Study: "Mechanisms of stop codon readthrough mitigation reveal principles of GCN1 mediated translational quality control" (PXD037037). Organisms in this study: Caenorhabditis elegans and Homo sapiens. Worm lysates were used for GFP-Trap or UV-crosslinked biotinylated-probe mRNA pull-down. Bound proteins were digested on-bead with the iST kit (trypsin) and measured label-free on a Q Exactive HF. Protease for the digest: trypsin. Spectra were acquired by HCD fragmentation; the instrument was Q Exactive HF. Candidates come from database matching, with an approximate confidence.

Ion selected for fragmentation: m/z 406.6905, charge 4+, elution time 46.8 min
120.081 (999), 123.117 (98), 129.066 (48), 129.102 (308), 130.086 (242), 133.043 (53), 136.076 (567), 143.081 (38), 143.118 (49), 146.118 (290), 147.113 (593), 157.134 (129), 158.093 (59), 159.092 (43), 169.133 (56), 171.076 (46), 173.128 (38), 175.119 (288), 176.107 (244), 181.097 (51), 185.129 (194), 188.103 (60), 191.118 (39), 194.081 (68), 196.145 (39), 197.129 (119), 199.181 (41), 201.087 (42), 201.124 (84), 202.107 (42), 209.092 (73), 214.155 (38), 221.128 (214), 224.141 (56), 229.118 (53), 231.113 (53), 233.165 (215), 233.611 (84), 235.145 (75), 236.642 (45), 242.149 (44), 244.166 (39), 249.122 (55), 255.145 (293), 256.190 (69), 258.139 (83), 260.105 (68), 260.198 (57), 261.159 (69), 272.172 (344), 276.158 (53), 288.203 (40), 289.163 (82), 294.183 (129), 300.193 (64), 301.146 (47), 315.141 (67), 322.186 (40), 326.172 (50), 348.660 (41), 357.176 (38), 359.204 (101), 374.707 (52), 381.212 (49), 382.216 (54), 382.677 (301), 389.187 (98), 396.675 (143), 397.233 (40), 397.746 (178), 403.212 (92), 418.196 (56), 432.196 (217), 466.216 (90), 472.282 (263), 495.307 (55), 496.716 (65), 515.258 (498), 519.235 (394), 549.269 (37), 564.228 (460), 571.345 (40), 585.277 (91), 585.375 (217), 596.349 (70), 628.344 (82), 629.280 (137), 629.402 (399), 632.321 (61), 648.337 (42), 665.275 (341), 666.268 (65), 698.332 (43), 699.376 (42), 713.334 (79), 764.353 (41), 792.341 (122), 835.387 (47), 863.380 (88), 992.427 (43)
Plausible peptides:
1. HRGDYYAEISC(+57.02)PR (99%)
Modified residues: carbamidomethylation on C11 | Molecular formula: C69H102N22O22S | Intensity explained: 23% | Cleavages seen: 8 of 12 | Protein match: Conserved secreted protein (stha-3, Q9XWS6) | Residues: 77-89 | Measured neutral mass: 1622.733 Da | Order not fixed by the main ion series: H1-D4, S10-C11
Assigned peaks: 175.12 y1, 272.17 y2, 519.24 y4, 632.32 y5, 466.22 b4, 233.61 b4²⁺, 629.28 b5, 315.14 b5²⁺, 792.34 b6, 396.68 b6²⁺, 863.38 b7, 992.43 b8, 496.72 b8²⁺, 158.09 y1-NH3, 255.15 y2-NH3, 276.16 b2-H2O, 764.35 a6, 835.39 a7, 133.04 imm. C(cam), 136.08 imm. Y